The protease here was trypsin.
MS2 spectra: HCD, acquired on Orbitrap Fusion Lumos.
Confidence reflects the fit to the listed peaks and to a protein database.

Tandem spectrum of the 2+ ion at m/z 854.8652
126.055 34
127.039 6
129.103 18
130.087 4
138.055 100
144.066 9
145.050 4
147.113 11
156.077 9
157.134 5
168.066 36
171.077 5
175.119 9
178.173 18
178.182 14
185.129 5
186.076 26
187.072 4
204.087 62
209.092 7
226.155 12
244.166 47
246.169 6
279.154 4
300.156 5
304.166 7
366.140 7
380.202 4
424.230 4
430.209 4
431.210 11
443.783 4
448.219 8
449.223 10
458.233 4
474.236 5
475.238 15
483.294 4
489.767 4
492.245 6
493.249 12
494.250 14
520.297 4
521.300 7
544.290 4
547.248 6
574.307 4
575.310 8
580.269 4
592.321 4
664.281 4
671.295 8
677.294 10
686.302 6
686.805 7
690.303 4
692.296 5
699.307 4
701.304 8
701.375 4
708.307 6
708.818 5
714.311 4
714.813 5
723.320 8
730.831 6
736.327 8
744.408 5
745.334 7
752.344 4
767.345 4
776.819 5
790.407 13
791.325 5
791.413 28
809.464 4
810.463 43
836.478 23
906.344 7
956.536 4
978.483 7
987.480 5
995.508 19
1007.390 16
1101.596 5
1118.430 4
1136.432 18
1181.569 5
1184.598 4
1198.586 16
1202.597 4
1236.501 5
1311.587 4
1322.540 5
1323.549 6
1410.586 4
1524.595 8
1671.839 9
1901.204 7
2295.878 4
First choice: IADSSVQ[Deamidated]TDDEEGEGR (0.90)
Modifications: deamidation on Q7 | Elemental formula: C66H105N19O34 | Calculated mass: 1707.7071 Da | Intensity explained: 10% | From protein: Protein bassoon (Bsn, O88737) | Location: 2588-2603 | Species: Mus musculus | Residues the ladder does not order: I1-A2, S5-V6, D10-E11, E12-G15
Marked peaks: 157.134 a2 | 175.119 y1 | 185.129 b2 | 300.156 b3 | 547.248 y5 | 791.325 y7 | 906.344 y8 | 1007.390 y9 | 1118.430 y10-H2O | 1136.432 y10 | 1322.540 y12 | 1323.549 y12 iso1 | 1524.595 y14